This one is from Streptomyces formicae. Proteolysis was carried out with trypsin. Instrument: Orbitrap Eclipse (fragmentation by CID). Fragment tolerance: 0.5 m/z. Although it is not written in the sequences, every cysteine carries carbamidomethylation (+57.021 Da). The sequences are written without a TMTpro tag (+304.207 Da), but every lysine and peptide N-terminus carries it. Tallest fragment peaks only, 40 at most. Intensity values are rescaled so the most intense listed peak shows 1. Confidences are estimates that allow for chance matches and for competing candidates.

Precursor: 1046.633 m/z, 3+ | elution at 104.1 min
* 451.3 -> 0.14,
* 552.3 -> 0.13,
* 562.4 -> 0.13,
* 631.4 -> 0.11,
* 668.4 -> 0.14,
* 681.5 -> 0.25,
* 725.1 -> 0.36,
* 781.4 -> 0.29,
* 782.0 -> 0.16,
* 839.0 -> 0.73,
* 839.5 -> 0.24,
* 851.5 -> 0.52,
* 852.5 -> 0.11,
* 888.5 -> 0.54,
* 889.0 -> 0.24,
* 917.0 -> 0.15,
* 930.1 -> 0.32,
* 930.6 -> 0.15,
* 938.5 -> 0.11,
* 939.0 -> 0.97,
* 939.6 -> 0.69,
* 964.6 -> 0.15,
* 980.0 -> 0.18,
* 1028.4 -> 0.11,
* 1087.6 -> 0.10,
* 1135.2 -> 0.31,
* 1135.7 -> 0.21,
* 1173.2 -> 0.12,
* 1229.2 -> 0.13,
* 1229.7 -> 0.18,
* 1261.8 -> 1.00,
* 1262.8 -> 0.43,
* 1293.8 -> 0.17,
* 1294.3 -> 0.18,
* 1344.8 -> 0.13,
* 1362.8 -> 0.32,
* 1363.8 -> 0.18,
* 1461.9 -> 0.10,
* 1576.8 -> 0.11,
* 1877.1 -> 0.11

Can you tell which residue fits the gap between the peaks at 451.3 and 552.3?
Observed 101.0, residue mass 101.0, matched to threonine (T).

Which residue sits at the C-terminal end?
Lysine, i.e. K.

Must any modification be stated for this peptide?
No.

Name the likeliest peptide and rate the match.
GDVKDVLLLDVTPLSLGIETK, confident

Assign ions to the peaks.
451.3: y1 | 552.3: y2 | 681.5: y3 | 851.5: y5 | 964.6: y6 | 1261.8: y9 | 631.4: y9²⁺ | 1362.8: y10 | 1461.9: y11 | 1576.8: y12 | 562.4: b5²⁺ | 668.4: b7²⁺ | 725.1: b8²⁺ | 781.4: b9²⁺ | 839.0: b10²⁺ | 888.5: b11²⁺ | 1877.1: b12 | 939.0: b12²⁺ | 1087.6: b15²⁺ | 1173.2: b17²⁺ | 1229.7: b18²⁺ | 1293.8: b19²⁺ | 930.1: b12-H2O²⁺ | 1135.2: b16-H2O²⁺ | 1344.8: b20²⁺ or y10-H2O | 852.5: y5 13C | 1262.8: y9 13C | 1363.8: y10 13C

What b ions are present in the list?
b5, b7, b8, b9, b10, b11, b12, b15, b17, b18 and b19.

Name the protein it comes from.
Chaperone protein DnaK (dnaK, A0A291QK95), residues 360 to 380.